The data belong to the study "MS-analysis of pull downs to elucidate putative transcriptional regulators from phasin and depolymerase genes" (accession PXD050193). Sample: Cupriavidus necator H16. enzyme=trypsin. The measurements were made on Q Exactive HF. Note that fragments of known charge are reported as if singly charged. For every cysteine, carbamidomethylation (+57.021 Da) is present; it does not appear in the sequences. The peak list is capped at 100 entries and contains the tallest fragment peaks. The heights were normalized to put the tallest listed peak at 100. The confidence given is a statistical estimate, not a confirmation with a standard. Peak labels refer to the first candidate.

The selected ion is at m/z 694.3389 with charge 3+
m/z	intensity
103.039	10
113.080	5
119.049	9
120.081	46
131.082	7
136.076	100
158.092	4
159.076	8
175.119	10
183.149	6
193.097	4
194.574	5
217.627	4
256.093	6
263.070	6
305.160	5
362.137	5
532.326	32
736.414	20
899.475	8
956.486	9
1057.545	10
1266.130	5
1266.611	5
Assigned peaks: imm F (120.081), a2 (131.082), imm Y (136.076), y1-NH3 (158.092), b2 (159.076), y1 (175.119), b3-H2O (256.093), int. DM[+15.9949] (263.070), y2-NH3 (305.160), int. DM[+15.9949]V (362.137), y4 (532.326), y6 (736.414), y7 (899.475), y9 (1057.545)
Candidate: ASDIDM[+15.9949]VYLTGYGFPLFR
Estimated probability: 90%
PTMs: oxidation on M6 | Measured neutral mass: 2079.995 Da